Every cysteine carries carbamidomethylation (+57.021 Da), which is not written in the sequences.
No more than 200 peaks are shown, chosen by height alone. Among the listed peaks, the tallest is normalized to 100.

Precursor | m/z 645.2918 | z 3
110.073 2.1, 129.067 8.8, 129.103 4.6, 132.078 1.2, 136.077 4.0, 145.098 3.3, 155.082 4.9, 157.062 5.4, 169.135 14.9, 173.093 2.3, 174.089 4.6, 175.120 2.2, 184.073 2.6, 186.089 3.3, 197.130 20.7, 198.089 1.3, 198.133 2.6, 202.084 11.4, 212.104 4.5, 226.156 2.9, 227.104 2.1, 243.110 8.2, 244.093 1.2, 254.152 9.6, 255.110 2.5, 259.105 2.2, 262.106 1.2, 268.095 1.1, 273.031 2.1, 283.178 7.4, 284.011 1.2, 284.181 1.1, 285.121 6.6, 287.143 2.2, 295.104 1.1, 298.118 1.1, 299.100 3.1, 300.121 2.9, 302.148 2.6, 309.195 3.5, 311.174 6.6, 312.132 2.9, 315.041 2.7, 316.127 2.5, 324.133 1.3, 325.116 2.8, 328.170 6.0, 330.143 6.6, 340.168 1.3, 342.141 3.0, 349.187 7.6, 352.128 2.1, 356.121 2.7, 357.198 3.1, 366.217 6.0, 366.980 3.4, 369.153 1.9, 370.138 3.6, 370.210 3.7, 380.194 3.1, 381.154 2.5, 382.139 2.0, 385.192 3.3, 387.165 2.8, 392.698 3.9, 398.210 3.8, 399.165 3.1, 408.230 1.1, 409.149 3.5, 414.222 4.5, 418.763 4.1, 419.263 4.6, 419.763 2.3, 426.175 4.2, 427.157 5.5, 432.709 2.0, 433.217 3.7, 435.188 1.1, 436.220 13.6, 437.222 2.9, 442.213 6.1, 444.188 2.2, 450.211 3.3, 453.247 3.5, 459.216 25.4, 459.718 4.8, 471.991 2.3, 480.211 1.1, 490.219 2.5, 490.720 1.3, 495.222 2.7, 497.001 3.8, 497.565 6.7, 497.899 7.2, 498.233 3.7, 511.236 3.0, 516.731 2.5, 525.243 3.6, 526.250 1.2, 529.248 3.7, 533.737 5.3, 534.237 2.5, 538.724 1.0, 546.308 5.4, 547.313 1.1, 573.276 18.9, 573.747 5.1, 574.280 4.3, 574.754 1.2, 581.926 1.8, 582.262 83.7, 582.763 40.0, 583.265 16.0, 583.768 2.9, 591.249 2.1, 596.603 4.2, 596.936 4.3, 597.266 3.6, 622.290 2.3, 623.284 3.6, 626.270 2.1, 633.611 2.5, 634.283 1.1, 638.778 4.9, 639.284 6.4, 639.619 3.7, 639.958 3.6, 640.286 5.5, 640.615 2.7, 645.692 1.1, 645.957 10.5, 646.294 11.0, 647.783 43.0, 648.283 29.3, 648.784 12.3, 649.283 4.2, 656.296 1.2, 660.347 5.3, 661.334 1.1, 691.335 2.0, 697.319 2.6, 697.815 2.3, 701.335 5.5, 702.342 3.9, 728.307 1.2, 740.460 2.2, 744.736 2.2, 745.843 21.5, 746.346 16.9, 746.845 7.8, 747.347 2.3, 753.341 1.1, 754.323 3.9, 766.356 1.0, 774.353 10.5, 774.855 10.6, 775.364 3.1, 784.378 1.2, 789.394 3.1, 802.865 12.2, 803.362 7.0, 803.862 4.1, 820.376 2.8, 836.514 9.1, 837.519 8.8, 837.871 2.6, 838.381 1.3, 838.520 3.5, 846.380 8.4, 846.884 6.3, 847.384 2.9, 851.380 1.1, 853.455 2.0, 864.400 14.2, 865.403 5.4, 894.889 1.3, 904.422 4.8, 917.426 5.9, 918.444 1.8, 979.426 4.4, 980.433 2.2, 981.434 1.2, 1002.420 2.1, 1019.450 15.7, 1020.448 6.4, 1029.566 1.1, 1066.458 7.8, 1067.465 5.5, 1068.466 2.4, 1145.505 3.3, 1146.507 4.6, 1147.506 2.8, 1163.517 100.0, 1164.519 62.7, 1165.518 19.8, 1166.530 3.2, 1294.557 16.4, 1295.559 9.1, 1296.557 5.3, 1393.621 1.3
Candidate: GANSGGPVMPSDYQHSSSR (99%)
Modifications: none | Calculated monoisotopic mass: 1932.8384 Da | Error: +7.8 ppm | Source protein: Cyclin-dependent kinase 19 (CDK19, Q9BWU1) | Neutral mass: 1932.854 Da | Residues whose order the peaks leave open: G1-A2
Annotated peaks:
175.120 → y1
349.187 → y3
436.220 → y4
573.276 → y5
287.143 → y5^2+
701.335 → y6
864.400 → y7
432.709 → y7^2+
979.426 → y8
490.219 → y8^2+
1066.458 → y9
533.737 → y9^2+
1163.517 → y10
582.262 → y10^2+
1294.557 → y11
647.783 → y11^2+
1393.621 → y12
697.319 → y12^2+
745.843 → y13^2+
774.353 → y14^2+
802.865 → y15^2+
846.380 → y16^2+
129.067 → b2
243.110 → b3
330.143 → b4
387.165 → b5
444.188 → b6
1145.505 → y10-H2O
573.747 → y10-NH3^2+
638.778 → y11-H2O^2+
837.871 → y16-NH3^2+
894.889 → y17-NH3^2+
312.132 → b4-H2O
369.153 → b5-H2O
370.138 → b5-NH3
426.175 → b6-H2O
427.157 → b6-NH3
623.284 → b8-NH3
753.341 → b9-H2O
754.323 → b9-NH3
851.380 → b10-NH3
302.148 → a4
639.284 → parent-H2O^3+
155.082 → int(GP)
169.135 → int(PV-CO)
174.089 → int(NS-CO)
184.073 → int(NS-H2O)
186.089 → int(AN)
197.130 → int(PV)
202.084 → int(NS)
212.104 → int(GGP)
244.093 → int(SSS-H2O)
254.152 → int(GPV)
259.105 → int(NSG)
262.106 → int(SSS)
300.121 → int(PSD)
311.174 → int(GGPV)
316.127 → int(NSGG)
328.170 → int(PVM)
385.192 → int(GPVM)
399.165 → int(HSSS)
591.249 → int(PSDYQ)
728.307 → int(PSDYQH)
110.073 → imm. H
136.077 → imm. Y
198.133 → int(PV) iso1
437.222 → y4 iso1
490.720 → y8^2+ iso1
534.237 → y9^2+ iso1
574.280 → y5 iso1
582.763 → y10^2+ iso1
583.265 → y10^2+ iso2
583.768 → y10^2+ iso3
639.619 → parent-H2O^3+ iso1
639.958 → parent-H2O^3+ iso2
640.286 → parent-H2O^3+ iso3
648.283 → y11^2+ iso1
648.784 → y11^2+ iso2
649.283 → y11^2+ iso3
697.815 → y12^2+ iso1
702.342 → y6 iso1
746.346 → y13^2+ iso1
746.845 → y13^2+ iso2
747.347 → y13^2+ iso3
774.855 → y14^2+ iso1
775.364 → y14^2+ iso2
803.362 → y15^2+ iso1
803.862 → y15^2+ iso2
846.884 → y16^2+ iso1
847.384 → y16^2+ iso2
865.403 → y7 iso1
980.433 → y8 iso1
981.434 → y8 iso2
1067.465 → y9 iso1
1068.466 → y9 iso2
1146.507 → y10-H2O iso1
1147.506 → y10-H2O iso2
1164.519 → y10 iso1
1165.518 → y10 iso2
1166.530 → y10 iso3
1295.559 → y11 iso1
1296.557 → y11 iso2
Likely co-fragmented peptide: REFLNEDDPEEKGDKN/3 at m/z 645.63, with b4 546.308, b5 660.347, b6 789.394, b7 904.422, b8 1019.450

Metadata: organism=Homo sapiens. The peptide ions were fragmented by HCD.